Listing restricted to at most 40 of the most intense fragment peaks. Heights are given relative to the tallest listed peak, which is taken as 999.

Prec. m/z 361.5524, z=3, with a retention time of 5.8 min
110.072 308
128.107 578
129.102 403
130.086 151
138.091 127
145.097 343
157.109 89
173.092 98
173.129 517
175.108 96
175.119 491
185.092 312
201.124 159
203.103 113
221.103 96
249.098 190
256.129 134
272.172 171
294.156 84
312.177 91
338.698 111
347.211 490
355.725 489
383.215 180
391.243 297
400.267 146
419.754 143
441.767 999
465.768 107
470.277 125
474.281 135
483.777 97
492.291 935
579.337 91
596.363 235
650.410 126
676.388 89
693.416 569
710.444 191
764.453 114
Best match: VTTAPGRKPR
Est. probability: 0.99
Mods: none
Calculated mass: 1081.6356 Da
Precursor mass error: -0.2 ppm
Explained intensity: 68%
Bonds covered: 7 of 9
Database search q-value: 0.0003
Order not fixed by the main ion series: P5-R7
Fragment assignments:
  145.097 int TA-CO
  157.109 y(1)-H2O
  173.092 int TA
  173.129 a(2)
  175.108 int TT-CO
  175.119 y(1)
  185.092 int TT-H2O
  201.124 b(2)
  203.103 int TT
  272.172 y(2)
  347.211 y(6)-NH3++
  355.725 y(6)++
  391.243 y(7)++
  400.267 y(3)
  441.767 y(8)++
  483.777 y(9)-NH3++
  492.291 y(9)++
  596.363 y(5)-NH3
  693.416 y(6)-NH3
  710.444 y(6)
  764.453 y(7)-NH3

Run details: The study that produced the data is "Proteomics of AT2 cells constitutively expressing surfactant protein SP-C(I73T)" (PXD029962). The sample comes from Mus musculus. The sample: strain: C57BL/6J; material: isolated lung alveolar type 2 cells; genotype: wild type (WT/CreERT). Peptides were produced with trypsin as the protease. The spectra come from Q Exactive HF, and fragmentation was by HCD.